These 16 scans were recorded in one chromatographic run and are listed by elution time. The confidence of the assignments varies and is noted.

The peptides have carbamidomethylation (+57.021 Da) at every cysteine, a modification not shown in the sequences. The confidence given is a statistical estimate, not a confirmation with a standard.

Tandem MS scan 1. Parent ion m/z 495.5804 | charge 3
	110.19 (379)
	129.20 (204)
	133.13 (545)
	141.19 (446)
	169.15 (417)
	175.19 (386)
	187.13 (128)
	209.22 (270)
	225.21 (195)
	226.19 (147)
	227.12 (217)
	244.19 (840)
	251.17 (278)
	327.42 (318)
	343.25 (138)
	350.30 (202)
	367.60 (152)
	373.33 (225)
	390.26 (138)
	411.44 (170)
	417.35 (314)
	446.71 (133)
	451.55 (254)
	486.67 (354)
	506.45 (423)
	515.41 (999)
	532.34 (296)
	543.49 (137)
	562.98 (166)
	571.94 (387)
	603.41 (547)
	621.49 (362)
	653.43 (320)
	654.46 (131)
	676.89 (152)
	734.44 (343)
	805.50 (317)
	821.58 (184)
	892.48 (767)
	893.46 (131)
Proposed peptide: DQVLHSAMADNKR
Probability correct: 99%
Molecular formula: C60H101N21O21S | Bond coverage: 10 of 12 | Measured neutral mass: 1483.719 Da | Residues whose order the peaks leave open: D1-Q2, N11-K12
Ions assigned: 515.41 -> y9++, 244.19 -> b2, 892.48 -> y8, 603.41 -> y5, 571.94 -> y10++, 175.19 -> y1, 110.19 -> H immonium, 621.49 -> y11++, 734.44 -> y6, 805.50 -> y7, 417.35 -> y3, 532.34 -> y4, 209.22 -> y3++, 227.12 -> b2-NH3, 562.98 -> y10-H2O++, 343.25 -> b3, 446.71 -> y8++, 893.46 -> y8 iso1

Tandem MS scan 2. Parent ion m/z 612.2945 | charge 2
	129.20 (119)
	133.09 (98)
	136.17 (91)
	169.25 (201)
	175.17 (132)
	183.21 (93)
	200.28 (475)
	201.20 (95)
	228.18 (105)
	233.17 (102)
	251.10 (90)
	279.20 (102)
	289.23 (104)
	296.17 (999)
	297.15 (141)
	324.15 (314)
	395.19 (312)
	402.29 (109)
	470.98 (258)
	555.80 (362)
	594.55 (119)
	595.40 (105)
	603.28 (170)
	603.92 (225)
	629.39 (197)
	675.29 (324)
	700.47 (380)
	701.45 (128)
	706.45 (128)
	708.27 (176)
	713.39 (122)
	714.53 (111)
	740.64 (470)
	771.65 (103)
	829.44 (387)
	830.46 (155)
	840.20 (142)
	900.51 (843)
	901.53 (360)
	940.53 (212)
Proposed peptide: CYAEANLLNR
Probability correct: 99%
Molecular formula: C51H82N16O17S | Bond coverage: 7 of 9 | Measured neutral mass: 1222.574 Da | Residues whose order the peaks leave open: C1-Y2, N6-L7
Ions assigned: 296.17 -> a2, 900.51 -> y8, 829.44 -> y7, 700.47 -> y6, 901.53 -> y8 iso1, 324.15 -> b2, 395.19 -> b3, 629.39 -> y5, 603.28 -> p-H2O++, 830.46 -> y7 iso1, 175.17 -> y1, 701.45 -> y6 iso1, 402.29 -> y3, 289.23 -> y2, 133.09 -> a1, 136.17 -> Y immonium

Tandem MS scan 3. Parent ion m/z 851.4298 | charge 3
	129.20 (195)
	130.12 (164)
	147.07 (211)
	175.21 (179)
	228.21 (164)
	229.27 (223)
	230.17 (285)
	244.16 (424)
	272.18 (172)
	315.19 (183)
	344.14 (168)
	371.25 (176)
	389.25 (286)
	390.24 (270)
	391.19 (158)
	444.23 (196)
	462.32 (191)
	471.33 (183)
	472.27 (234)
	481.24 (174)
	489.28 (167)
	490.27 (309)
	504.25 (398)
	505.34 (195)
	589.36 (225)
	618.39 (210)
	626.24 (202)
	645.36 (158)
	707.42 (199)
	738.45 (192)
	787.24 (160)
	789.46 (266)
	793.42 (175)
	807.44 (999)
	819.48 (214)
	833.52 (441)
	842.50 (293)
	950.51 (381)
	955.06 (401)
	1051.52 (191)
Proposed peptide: QTASQQPYQDLLQTPAHTSAAAPK
Probability correct: 90%
Molecular formula: C110H174N32O38 | Bond coverage: 9 of 23 | Measured neutral mass: 2551.268 Da | Residues whose order the peaks leave open: Q1-T2, A3-Q6, P7-Q13, P15-H17, T18-S19
Ions assigned: 244.16 -> y2, 955.06 -> y18++, 950.51 -> y10, 230.17 -> b2, 229.27 -> y5++, 147.07 -> y1, 626.24 -> b6-H2O, 129.20 -> y1-H2O, 1051.52 -> y11, 315.19 -> y3, 371.25 -> b4-NH3 or b7++, 645.36 -> y7

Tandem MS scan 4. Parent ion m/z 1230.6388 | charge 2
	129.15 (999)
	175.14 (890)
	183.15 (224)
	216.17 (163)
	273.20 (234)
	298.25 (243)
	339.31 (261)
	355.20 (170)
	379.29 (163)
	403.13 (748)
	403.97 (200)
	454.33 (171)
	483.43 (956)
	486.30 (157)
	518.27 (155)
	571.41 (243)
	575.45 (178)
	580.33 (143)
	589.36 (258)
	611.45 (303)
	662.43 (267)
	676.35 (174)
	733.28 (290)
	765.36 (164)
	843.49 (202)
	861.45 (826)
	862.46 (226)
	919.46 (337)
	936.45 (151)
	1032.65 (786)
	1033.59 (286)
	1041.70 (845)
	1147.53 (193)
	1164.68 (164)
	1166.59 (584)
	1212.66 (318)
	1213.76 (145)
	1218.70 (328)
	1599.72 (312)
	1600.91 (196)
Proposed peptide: YSKPISGKPNAVADLGSLSGDLDR
Probability correct: 99%
Molecular formula: C106H174N30O37 | Bond coverage: 14 of 23 | Measured neutral mass: 2459.263 Da | Residues whose order the peaks leave open: Y1-K3, P4-I5, P9-V12, G16-L18, L22-D23
Ions assigned: 175.14 -> y1, 1041.70 -> y21++, 861.45 -> b8, 1032.65 -> y10, 403.13 -> y3, 919.46 -> y9, 1218.70 -> y12, 1599.72 -> y16, 733.28 -> b7, 1033.59 -> y10 iso1, 662.43 -> y6, 589.36 -> b5, 571.41 -> b5-H2O, 273.20 -> y2-NH3, 843.49 -> b8-H2O, 403.97 -> y3 iso1, 1600.91 -> y16 iso1, 1147.53 -> y11, 575.45 -> y5, 676.35 -> b6, 379.29 -> b3, 518.27 -> y4, 936.45 -> y19++

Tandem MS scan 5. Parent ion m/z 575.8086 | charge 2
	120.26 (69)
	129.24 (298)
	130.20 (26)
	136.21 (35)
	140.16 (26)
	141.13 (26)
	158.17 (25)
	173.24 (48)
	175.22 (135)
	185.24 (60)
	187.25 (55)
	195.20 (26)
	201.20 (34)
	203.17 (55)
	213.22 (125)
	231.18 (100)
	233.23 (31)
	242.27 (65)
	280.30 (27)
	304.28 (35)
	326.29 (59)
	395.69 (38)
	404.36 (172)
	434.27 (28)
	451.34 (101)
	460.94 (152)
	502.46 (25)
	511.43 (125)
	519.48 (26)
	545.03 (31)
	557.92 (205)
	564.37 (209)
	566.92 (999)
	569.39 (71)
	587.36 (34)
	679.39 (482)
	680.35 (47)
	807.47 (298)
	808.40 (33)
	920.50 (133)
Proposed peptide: ETLKDLFER
Probability correct: 99%
Molecular formula: C51H83N13O17 | Bond coverage: 8 of 8 | Measured neutral mass: 1149.603 Da | Residues whose order the peaks leave open: none
Ions assigned: 566.92 -> p-H2O++, 679.39 -> y5, 807.47 -> y6, 564.37 -> y4, 404.36 -> y6++, 460.94 -> y7++, 175.22 -> y1, 920.50 -> y7, 213.22 -> b2-H2O, 511.43 -> y8++, 451.34 -> y3, 231.18 -> b2, 569.39 -> b5-H2O, 120.26 -> F immonium, 326.29 -> b3-H2O, 203.17 -> a2, 680.35 -> y5 iso1, 304.28 -> y2, 587.36 -> b5, 808.40 -> y6 iso1, 434.27 -> y3-NH3, 158.17 -> y1-NH3

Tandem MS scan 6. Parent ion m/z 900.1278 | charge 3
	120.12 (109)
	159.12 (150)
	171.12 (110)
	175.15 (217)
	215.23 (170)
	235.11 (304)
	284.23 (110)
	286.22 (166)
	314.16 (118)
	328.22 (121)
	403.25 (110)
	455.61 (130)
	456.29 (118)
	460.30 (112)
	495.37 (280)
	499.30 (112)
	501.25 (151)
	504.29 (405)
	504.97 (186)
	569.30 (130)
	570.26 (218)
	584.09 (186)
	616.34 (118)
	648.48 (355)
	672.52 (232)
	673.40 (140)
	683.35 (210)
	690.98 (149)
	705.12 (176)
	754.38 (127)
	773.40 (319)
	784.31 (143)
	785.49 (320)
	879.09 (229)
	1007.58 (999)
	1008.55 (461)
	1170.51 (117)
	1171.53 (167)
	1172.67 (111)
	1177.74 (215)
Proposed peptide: ERPGVM[Oxidation]FADM[Oxidation]ELIGIPHTIVIGDR
Probability correct: 45%
Runners-up: ERPGVM[Oxidation]FADM[Oxidation]ELIGIPHTIVLGDR (45%)
Leucine and isoleucine cannot be told apart here.
Measured neutral mass: 2697.362 Da
Ions assigned for the first candidate: 1007.58 -> y9, 1008.55 -> y9 iso1, 504.29 -> y9++, 648.48 -> b11++, 773.40 -> y7, 672.52 -> y6, 175.15 -> y1, 1177.74 -> y11, 584.09 -> b10++, 705.12 -> b12++, 286.22 -> b2, 460.30 -> y4, 120.12 -> F immonium

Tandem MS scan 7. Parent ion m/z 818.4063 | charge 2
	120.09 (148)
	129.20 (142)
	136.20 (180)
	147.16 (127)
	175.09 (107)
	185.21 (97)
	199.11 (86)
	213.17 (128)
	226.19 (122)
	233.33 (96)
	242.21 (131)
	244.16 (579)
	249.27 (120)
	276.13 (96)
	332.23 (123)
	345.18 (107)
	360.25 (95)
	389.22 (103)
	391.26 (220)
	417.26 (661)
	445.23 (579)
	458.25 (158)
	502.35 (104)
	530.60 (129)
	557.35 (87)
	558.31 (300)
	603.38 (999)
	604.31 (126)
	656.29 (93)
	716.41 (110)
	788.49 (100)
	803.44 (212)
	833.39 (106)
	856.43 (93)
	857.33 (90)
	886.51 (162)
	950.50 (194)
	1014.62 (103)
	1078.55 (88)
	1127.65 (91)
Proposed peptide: [Gln->pyro-Glu]-QGYILQM[Oxidation]SLPDFPK
Probability correct: 99%
Molecular formula: C76H114N16O22S | Bond coverage: 10 of 13 | Measured neutral mass: 1634.798 Da | Residues whose order the peaks leave open: Q1-Y3, P10-D11
Ions assigned: 603.38 -> y5, 417.26 -> a4, 445.23 -> b4, 244.16 -> y2, 558.31 -> b5, 391.26 -> y3, 803.44 -> y7, 950.50 -> y8, 136.20 -> Y immonium, 120.09 -> F immonium, 129.20 -> y1-H2O, 147.16 -> y1, 604.31 -> y5 iso1, 332.23 -> b3, 226.19 -> y2-H2O, 716.41 -> y6, 833.39 -> b7, 1078.55 -> y9

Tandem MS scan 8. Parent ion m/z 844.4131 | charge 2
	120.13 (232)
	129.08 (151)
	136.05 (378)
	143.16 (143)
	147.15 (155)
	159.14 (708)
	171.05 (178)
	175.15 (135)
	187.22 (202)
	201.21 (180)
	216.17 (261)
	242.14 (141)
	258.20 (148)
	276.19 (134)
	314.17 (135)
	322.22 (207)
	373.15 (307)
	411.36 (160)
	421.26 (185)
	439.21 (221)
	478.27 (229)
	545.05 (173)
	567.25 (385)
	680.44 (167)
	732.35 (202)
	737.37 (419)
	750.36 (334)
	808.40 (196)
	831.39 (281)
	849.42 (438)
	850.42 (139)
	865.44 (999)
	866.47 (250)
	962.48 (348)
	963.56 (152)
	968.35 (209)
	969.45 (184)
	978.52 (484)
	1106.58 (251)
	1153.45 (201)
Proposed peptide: SVWYALTDDFEITK
Probability correct: 90%
Molecular formula: C79H114N16O25 | Bond coverage: 4 of 13 | Measured neutral mass: 1686.812 Da | Residues whose order the peaks leave open: S1-V2, Y4-L6, T7-T13
Ions assigned: 136.05 -> Y immonium, 373.15 -> b3, 120.13 -> F immonium, 968.35 -> y8, 187.22 -> b2, 147.15 -> y1, 129.08 -> y1-H2O

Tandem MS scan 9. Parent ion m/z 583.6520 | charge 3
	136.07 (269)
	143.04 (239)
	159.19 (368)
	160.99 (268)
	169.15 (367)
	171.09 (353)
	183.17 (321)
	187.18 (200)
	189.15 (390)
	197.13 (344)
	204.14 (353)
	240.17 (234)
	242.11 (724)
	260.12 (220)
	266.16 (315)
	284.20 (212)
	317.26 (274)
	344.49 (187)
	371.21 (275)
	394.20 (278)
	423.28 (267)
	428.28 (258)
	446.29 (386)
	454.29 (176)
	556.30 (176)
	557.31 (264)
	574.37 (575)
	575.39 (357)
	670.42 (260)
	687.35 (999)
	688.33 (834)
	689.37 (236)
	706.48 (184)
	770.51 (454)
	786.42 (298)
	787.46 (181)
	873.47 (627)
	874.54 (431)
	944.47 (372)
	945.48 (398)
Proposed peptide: STAYPVSVASVIQELGK
Probability correct: 99%
Molecular formula: C78H129N19O26 | Bond coverage: 12 of 16 | Measured neutral mass: 1747.934 Da | Residues whose order the peaks leave open: S1-T2, P5-S7, G16-K17
Ions assigned: 687.35 -> y6, 242.11 -> b3-H2O, 873.47 -> y8, 574.37 -> y5, 874.54 -> y8 iso1, 189.15 -> b2, 446.29 -> y4, 944.47 -> y9, 159.19 -> y3++, 171.09 -> b2-H2O, 204.14 -> y2, 786.42 -> y7, 394.20 -> b8-H2O++ or y7++, 317.26 -> y3, 136.07 -> Y immonium, 423.28 -> b4, 670.42 -> y6-NH3, 428.28 -> y4-H2O or y8-H2O++, 260.12 -> b3, 187.18 -> y2-NH3, 344.49 -> y6++, 706.48 -> b7, 787.46 -> y7 iso1, 556.30 -> y5-H2O

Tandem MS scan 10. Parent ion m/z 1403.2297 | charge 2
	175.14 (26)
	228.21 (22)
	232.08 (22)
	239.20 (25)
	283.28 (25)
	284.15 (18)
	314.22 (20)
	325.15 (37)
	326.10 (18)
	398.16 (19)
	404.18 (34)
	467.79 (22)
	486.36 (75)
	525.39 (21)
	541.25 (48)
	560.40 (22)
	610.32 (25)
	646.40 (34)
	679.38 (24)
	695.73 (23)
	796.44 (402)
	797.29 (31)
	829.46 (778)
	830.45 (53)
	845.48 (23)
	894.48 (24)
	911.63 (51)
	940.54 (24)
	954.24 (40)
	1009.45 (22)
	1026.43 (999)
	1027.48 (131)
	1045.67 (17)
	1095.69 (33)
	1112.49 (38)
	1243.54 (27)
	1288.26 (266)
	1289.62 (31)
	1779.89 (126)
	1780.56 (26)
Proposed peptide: DDVRPLNTDPNILVMPADGVISQLGR
Probability correct: 90%
Molecular formula: C120H201N35O40S | Bond coverage: 10 of 25 | Measured neutral mass: 2804.445 Da | Residues whose order the peaks leave open: V3-R4, P5-T8, P10-V14, P16-D18, G19-I21, S22-L24
Ions assigned: 1026.43 -> b9, 829.46 -> y8, 1288.26 -> y24++, 1027.48 -> b9 iso1, 1779.89 -> y17, 486.36 -> b4, 830.45 -> y8 iso1, 911.63 -> b8, 1112.49 -> y11, 1243.54 -> y12, 175.14 -> y1, 679.38 -> b6-NH3, 894.48 -> b8-NH3, 232.08 -> y2, 560.40 -> y5, 1009.45 -> b9-NH3

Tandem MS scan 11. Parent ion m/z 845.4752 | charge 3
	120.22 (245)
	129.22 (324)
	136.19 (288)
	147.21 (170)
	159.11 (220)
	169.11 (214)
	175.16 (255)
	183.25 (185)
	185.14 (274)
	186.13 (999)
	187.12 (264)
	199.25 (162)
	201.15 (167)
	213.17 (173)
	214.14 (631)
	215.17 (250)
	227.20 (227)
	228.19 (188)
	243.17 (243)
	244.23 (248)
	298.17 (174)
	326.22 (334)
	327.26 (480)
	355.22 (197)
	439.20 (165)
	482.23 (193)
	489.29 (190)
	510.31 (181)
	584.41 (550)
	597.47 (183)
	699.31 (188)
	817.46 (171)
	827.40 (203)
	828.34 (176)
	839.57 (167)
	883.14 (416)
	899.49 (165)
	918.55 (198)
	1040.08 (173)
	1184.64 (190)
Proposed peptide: NVLESGVAPEVLAAGDISIDPLKVK
Probability correct: 90%
Molecular formula: C113H192N28O37 | Bond coverage: 10 of 24 | Measured neutral mass: 2533.404 Da | Residues whose order the peaks leave open: N1-V2, S5-V7, P9-A14, G15-I17, S18-D20, L22-V24
Ions assigned: 186.13 -> a2, 214.14 -> b2, 584.41 -> y5, 327.26 -> b3, 883.14 -> y17++, 129.22 -> y1-H2O, 244.23 -> y4++, 918.55 -> y18++ or b19++, 1184.64 -> y11, 699.31 -> b7, 1040.08 -> y21++, 147.21 -> y1, 839.57 -> p-H2O+++, 439.20 -> b4-NH3, 899.49 -> y8

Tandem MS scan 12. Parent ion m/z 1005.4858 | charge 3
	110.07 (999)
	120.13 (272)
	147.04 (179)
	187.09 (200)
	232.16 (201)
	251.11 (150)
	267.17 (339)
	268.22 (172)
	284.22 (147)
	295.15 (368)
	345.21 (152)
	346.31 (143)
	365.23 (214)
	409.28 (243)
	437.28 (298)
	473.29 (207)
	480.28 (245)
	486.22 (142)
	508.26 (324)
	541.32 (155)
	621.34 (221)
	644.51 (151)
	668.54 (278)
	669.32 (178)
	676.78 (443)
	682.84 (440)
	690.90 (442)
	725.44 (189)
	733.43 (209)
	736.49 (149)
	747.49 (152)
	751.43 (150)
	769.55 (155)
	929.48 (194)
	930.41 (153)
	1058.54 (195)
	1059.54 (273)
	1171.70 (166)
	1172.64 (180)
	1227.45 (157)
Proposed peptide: GELHAIDMDMNHIPDAAM[Oxidation]TIATTALFAK
Probability correct: 75%
Runners-up: GELHAIDM[Oxidation]DMNHIPDAAMTIATTALFAK (5%); GELHAIDMDM[Oxidation]NHIPDAAMTIATTALFAK (5%)
Same sequence; the site is what is uncertain.
Measured neutral mass: 3013.436 Da
Ions assigned for the first candidate: 110.07 -> H immonium, 682.84 -> b12++, 508.26 -> b5, 437.28 -> b4, 120.13 -> F immonium, 480.28 -> a5, 409.28 -> a4, 621.34 -> b6, 365.23 -> y3, 733.43 -> y7-H2O, 187.09 -> b2, 147.04 -> y1, 1227.45 -> b11, 769.55 -> y15++, 751.43 -> y7, 736.49 -> b7

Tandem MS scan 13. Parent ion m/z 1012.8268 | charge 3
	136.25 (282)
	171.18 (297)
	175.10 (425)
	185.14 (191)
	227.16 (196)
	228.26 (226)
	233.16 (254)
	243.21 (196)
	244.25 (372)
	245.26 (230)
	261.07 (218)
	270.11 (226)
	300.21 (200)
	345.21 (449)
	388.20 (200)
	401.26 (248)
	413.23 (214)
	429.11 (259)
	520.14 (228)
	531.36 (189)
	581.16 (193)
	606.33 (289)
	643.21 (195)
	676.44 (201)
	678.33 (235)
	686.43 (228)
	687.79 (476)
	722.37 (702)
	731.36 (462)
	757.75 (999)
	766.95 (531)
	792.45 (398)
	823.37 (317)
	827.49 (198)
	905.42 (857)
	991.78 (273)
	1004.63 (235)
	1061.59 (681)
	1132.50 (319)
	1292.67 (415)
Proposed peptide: M[Oxidation]PALMAGHSLGEYSALVCAGVINFADAVR
Probability correct: 50%
Runners-up: MPALM[Oxidation]AGHSLGEYSALVCAGVINFADAVR (45%)
Same sequence; the site is what is uncertain.
Measured neutral mass: 3035.459 Da
Ions assigned for the first candidate: 757.75 -> b15-H2O++, 905.42 -> y8, 722.37 -> b14-H2O++, 1061.59 -> y10, 766.95 -> b15++, 687.79 -> b13++, 731.36 -> b14++, 345.21 -> y3, 175.10 -> y1, 1292.67 -> y12, 792.45 -> y7, 1132.50 -> y11, 823.37 -> b16++, 606.33 -> b12++, 136.25 -> Y immonium, 429.11 -> b4, 401.26 -> a4, 678.33 -> y6, 1004.63 -> y9, 413.23 -> b8++, 227.16 -> b2-H2O, 531.36 -> y5

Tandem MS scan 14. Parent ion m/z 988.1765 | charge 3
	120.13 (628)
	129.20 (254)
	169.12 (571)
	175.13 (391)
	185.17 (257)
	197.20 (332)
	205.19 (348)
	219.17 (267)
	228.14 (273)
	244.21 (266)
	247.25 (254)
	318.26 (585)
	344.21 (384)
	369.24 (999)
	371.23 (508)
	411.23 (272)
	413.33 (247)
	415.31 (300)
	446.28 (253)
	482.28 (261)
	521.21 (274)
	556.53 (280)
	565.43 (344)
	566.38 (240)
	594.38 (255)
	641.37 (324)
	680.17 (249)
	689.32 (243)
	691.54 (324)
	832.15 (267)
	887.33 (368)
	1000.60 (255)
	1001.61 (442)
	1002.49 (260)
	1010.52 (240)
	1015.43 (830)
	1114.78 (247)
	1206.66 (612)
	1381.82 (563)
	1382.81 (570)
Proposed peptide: [Gln->pyro-Glu]-QAFHSSFVQPVFAVLDPVYTYTLPPR
Probability correct: 90%
Molecular formula: C143H204N32O37 | Bond coverage: 9 of 25 | Measured neutral mass: 2961.508 Da | Residues whose order the peaks leave open: Q1-S6, F7-V8, P10-F12, A13-D16, P17-V18, Y19-T22
Ions assigned: 369.24 -> y3, 1015.43 -> b9, 120.13 -> F immonium, 1206.66 -> y10, 175.13 -> y1, 887.33 -> b8, 641.37 -> b6, 482.28 -> y4, 185.17 -> y3++, 680.17 -> b12++, 1010.52 -> y8

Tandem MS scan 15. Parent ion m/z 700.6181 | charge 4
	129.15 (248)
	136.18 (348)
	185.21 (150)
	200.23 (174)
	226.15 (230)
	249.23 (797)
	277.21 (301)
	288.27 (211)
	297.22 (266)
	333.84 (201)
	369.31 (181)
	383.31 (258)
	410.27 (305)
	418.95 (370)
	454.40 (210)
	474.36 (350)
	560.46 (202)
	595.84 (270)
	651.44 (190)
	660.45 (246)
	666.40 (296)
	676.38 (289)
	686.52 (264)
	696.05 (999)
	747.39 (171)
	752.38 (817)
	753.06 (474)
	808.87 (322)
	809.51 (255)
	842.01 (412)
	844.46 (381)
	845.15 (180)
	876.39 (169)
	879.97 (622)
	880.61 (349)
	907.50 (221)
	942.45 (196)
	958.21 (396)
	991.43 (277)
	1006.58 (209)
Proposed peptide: YIPQAIAQGVAAIIAEAKDEASDGEIR
Probability correct: 99%
Molecular formula: C122H199N33O42 | Bond coverage: 18 of 26 | Measured neutral mass: 2798.443 Da | Residues whose order the peaks leave open: Y1-I2, P3-I6, A7-Q8, S22-D23, G24-E25, I26-R27
Ions assigned: 696.05 -> y13++, 752.38 -> y14++, 249.23 -> a2, 879.97 -> y17++, 842.01 -> y25+++, 958.21 -> y19++, 844.46 -> y16++, 474.36 -> y4, 136.18 -> Y immonium, 808.87 -> y15++, 277.21 -> b2, 676.38 -> y6, 991.43 -> y9, 595.84 -> y11++, 686.52 -> b6, 660.45 -> y12++, 288.27 -> y2, 560.46 -> y10++, 942.45 -> b9, 747.39 -> y7, 876.39 -> y8

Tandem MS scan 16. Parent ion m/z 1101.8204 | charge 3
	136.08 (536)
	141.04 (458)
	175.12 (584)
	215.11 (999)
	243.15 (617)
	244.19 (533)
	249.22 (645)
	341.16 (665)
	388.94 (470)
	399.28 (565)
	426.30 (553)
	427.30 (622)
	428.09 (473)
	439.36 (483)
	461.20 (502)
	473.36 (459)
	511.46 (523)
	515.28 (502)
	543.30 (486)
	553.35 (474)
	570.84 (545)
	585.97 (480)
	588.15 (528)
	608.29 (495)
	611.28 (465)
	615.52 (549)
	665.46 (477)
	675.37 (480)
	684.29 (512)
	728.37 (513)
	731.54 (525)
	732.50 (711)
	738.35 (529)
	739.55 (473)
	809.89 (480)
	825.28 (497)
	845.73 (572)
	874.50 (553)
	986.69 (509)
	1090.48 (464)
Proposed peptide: M[Oxidation]DM[Oxidation]SLAEDAQETMATLAPDRFFFMSPYR
Probability correct: 30%
Runners-up: MDM[Oxidation]SLAEDAQETM[Oxidation]ATLAPDRFFFMSPYR (10%); MDM[Oxidation]SLAEDAQETMATLAPDRFFFM[Oxidation]SPYR (5%)
Same sequence; the site is what is uncertain.
Measured neutral mass: 3302.439 Da
Ions assigned for the first candidate: 175.12 -> y1, 874.50 -> y14++, 136.08 -> Y immonium, 1090.48 -> y18++

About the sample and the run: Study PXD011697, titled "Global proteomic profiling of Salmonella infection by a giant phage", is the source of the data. Organism of origin: Salmonella phage SPN3US. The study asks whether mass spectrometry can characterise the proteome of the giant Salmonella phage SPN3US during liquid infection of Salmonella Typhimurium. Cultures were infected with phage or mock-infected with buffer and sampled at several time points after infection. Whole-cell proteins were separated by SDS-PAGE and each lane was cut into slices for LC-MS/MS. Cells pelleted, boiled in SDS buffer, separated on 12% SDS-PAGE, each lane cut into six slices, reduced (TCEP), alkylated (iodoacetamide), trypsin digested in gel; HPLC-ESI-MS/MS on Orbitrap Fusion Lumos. Conditions of this sample: material: cells; medium: M9CA medium with glucose. Proteins were digested with trypsin. Spectrometer: Orbitrap Fusion Lumos. Fragment masses are of low resolution, good to about 0.5 m/z.